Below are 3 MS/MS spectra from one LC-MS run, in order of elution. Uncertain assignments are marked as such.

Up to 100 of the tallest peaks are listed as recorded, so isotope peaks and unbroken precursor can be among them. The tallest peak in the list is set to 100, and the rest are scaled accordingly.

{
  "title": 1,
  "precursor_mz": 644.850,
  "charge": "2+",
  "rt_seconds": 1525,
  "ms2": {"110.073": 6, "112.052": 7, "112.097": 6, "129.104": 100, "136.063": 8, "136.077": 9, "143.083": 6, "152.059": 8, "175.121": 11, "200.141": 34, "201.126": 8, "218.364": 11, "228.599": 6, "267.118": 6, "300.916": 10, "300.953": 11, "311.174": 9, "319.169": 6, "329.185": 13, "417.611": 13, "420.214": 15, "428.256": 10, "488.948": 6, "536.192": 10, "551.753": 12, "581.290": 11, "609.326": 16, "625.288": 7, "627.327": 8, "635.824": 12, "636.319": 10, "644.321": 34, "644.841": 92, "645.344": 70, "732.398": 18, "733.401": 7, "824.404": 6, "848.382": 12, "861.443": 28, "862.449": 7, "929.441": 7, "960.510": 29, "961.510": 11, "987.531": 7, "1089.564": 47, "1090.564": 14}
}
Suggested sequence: AKEVEGK(fo)VTGDK
Conf.: 65%
Other candidates: AKEVEGKVT(fo)GDK (20%); anything else (15%)
Positional isomers that this scan does not fully resolve.
Peak labels for the first candidate: 129.104 y_1-H2O, 1089.564 y_10, 200.141 b_2, 960.510 y_9, 861.443 y_8, 732.398 y_7, 609.326 y_11^2, 420.214 y_4, 1090.564 y_10+i, 329.185 b_3, 961.510 y_9+i, 428.256 b_4, 311.174 b_3-H2O, 201.126 int VT, 862.449 y_8+i, 733.401 y_7+i, 319.169 y_3

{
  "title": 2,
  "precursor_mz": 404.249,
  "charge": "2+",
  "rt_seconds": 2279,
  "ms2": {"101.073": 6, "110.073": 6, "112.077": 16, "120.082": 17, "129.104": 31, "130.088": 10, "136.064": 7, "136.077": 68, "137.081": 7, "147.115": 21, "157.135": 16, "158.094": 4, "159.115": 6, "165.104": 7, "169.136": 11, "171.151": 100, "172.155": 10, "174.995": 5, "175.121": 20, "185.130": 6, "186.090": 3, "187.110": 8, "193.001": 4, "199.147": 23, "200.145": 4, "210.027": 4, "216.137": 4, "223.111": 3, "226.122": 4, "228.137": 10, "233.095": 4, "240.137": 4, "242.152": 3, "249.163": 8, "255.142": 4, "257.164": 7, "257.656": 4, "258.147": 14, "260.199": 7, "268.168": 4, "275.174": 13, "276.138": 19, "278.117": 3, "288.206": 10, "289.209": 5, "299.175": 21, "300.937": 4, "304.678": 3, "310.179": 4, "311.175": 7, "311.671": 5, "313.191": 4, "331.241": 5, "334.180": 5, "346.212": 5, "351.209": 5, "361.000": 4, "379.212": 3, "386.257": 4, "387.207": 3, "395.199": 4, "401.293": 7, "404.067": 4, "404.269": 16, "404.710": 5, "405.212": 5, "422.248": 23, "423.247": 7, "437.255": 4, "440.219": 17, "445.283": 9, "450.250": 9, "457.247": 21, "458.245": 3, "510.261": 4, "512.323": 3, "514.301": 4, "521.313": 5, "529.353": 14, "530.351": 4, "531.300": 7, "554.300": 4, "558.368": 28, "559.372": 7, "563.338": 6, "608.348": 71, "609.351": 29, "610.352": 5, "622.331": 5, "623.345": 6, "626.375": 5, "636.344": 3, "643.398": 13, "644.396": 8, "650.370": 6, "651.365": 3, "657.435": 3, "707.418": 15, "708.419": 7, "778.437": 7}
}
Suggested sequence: VVSVFQK via the M+1 peak
Conf.: 99%
Modified residues: none; Residues the ladder does not order: none
Peak labels: 171.151 a_2, 608.348 y_5, 129.104 y_1-H2O, 609.351 y_5+i, 422.248 y_3, 199.147 b_2, 147.115 y_1, 120.082 F immonium, 707.418 y_6, 258.147 y_2-NH3, 275.174 y_2, 130.088 y_1-NH3, 172.155 a_2+i, 257.164 y_2-H2O, 708.419 y_6+i, 423.247 y_3+i, 101.073 Q immonium, 610.352 y_5+2i, 521.313 y_4, 334.180 int SVF, 268.168 b_3-H2O, 304.678 y_5^2

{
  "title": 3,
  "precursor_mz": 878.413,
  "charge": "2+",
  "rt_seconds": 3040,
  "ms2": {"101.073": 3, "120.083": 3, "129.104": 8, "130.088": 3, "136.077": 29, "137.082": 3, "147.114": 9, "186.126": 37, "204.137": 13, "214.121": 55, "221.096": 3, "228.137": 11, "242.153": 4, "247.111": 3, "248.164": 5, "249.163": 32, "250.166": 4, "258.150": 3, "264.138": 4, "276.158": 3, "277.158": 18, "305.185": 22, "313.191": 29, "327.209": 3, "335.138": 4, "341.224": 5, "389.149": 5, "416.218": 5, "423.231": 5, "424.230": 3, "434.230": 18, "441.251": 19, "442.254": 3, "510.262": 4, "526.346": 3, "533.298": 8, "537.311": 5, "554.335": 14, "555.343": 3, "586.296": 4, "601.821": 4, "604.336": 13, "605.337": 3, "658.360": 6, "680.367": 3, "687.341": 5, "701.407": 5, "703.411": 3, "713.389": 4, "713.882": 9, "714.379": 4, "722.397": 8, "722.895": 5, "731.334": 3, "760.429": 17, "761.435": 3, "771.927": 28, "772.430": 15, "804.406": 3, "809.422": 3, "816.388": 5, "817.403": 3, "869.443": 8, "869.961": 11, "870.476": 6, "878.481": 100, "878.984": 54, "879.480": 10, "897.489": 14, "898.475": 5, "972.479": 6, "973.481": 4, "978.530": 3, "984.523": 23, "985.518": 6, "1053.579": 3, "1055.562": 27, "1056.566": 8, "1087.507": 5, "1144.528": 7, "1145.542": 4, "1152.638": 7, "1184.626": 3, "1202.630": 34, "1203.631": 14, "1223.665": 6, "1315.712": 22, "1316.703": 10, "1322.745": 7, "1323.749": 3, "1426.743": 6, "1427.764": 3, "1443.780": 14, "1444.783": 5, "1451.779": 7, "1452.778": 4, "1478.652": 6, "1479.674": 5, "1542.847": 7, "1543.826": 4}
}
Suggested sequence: YIYGNGN(deam)GVETYFEK via the M+1 peak
Conf.: 90%
Modified residues: deamidation on N7; Residues the ladder does not order: Y1-I2, Y3-N5, G8-V9
Peak labels: 249.163 a_2, 136.077 Y immonium, 277.158 b_2, 147.114 y_1, 129.104 y_1-H2O, 1144.528 y_10, 1478.652 y_13, 972.479 y_8, 687.341 y_5, 423.231 y_3, 816.388 y_6, 1087.507 y_9, 250.166 a_2+i, 973.481 y_8+i, 586.296 y_4, 276.158 y_2, 258.150 y_2-H2O, 130.088 y_1-NH3, 137.082 Y immonium+i, 424.230 y_3+i, 120.083 F immonium

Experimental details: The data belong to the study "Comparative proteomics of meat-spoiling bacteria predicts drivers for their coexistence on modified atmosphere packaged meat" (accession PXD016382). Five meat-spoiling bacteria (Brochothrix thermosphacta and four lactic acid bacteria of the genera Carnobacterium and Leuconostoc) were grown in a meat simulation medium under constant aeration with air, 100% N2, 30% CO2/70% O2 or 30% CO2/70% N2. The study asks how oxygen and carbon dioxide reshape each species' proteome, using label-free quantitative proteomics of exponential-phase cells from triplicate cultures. Sample conditions: material: bacterial cells; medium: meat simulation medium; time: exponential growth phase. Digestion of the proteins employed trypsin. Fragment spectra were generated by HCD and measured on Q Exactive HF-X.